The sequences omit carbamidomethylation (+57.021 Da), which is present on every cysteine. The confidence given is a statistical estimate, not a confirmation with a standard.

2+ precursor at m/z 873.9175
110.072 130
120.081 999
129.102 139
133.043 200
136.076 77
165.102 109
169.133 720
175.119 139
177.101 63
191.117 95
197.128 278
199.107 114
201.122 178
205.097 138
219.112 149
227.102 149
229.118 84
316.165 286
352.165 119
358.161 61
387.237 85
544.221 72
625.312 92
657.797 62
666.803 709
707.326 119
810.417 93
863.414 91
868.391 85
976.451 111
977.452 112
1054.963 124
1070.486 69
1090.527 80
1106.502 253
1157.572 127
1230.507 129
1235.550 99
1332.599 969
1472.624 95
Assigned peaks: imm(F) 120.081, y12 1332.599, PV-CO internal 169.133, y12 2+ 666.803, b3 316.165, PV internal 197.128, y10 1106.502, b2 219.112, PE internal 227.102, y1 175.119, y5 707.326, PE-CO internal 199.107, y11 1235.550, a2 191.117, y7 863.414, y12-H2O 2+ 657.797
Shortlist:
1. FAPVPEGGEGVMQSWR: 99%
Modifications: none
Matched intensity: 67%
Bonds covered: 8 of 15
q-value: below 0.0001
Organism: Homo sapiens
Order not fixed by the main ion series: F1-A2, G7-E9, G10-V11, M12-W15

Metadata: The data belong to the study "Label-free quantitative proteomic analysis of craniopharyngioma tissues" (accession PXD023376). The sample was taken from Homo sapiens. The sample: material: tumor tissue; clinical group: adamantinomatous craniopharyngioma. Digest: trypsin. The measurements used Q Exactive Plus as the mass spectrometer and HCD for fragmentation.